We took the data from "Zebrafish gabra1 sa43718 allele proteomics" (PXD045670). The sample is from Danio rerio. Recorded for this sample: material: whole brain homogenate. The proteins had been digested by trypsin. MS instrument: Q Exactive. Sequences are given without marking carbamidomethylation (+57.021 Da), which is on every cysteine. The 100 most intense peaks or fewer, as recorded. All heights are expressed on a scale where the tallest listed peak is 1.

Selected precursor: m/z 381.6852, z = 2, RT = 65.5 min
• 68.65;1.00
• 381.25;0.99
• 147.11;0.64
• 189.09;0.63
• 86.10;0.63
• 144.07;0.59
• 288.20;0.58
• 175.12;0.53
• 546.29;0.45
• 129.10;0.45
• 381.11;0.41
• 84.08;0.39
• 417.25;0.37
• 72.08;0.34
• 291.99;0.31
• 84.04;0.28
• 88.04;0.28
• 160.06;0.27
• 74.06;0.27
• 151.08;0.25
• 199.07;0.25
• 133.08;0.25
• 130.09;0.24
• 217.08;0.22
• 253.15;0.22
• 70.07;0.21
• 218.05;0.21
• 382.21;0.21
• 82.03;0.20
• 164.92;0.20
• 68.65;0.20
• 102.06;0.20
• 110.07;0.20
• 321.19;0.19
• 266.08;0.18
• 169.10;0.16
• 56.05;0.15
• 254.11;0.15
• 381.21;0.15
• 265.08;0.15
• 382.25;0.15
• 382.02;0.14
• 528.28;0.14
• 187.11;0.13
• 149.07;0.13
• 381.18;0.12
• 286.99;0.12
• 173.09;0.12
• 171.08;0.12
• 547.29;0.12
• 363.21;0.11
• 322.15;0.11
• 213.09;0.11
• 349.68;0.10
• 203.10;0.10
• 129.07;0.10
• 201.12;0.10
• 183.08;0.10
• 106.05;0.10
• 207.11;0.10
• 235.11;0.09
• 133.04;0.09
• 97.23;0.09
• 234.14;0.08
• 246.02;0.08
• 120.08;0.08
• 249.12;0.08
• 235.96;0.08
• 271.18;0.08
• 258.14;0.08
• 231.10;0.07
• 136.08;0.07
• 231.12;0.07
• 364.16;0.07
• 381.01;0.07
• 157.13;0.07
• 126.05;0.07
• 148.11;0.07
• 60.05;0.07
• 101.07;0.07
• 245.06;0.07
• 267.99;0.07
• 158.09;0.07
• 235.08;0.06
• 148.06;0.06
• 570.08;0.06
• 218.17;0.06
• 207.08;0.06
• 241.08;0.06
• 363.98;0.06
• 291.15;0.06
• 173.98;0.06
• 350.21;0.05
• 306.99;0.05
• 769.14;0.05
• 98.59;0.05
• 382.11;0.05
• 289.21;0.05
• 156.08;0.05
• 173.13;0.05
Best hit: TDTNPSK (75%)
Ion assignments:
y1 +K 147.11
y2 +S 234.14
y5 +TNP 546.29
b2 +TD 217.08
y1-H2O 129.10
y1-NH3 130.09
y5-H2O 528.28
b2-H2O 199.07
a1 74.06
a2 189.09
S immonium 60.05
P immonium 70.07
K-NH3 immonium 84.08
D immonium 88.04
y5 iso1 547.29